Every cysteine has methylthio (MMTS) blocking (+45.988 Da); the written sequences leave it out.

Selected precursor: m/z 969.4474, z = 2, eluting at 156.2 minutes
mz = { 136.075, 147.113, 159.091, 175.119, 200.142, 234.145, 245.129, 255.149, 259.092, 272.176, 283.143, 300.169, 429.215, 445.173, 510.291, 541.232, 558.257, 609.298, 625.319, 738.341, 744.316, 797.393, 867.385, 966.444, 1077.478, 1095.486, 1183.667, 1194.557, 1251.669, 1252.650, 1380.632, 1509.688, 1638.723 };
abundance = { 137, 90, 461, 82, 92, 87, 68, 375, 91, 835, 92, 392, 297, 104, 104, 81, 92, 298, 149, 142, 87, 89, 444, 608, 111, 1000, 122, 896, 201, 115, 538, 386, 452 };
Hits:
1) WLEEWVEVEEFGTER (0.99)
Formula: C89H124N20O29 | Theoretical neutral mass: 1936.8843 Da | Precursor mass error: -2.1 ppm | Intensity explained: 79% | Bond coverage: 10 of 14 | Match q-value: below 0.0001 | Protein: Uridine permease (FUI1, P38196) | Residues: 606-620
What each peak is: 175.12 (y1), 609.30 (y5), 738.34 (y6), 867.39 (y7), 966.44 (y8), 1095.49 (y9), 1194.56 (y10), 1380.63 (y11), 1509.69 (y12), 1638.72 (y13), 300.17 (b2), 429.22 (b3), 558.26 (b4), 1077.48 (y9-18), 272.18 (a2), 259.09 (internal EE), 445.17 (internal EEW), 159.09 (immonium W)

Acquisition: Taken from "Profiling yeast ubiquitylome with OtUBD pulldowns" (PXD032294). The sample comes from Saccharomyces cerevisiae. enzyme=trypsin. Instrument = Q Exactive.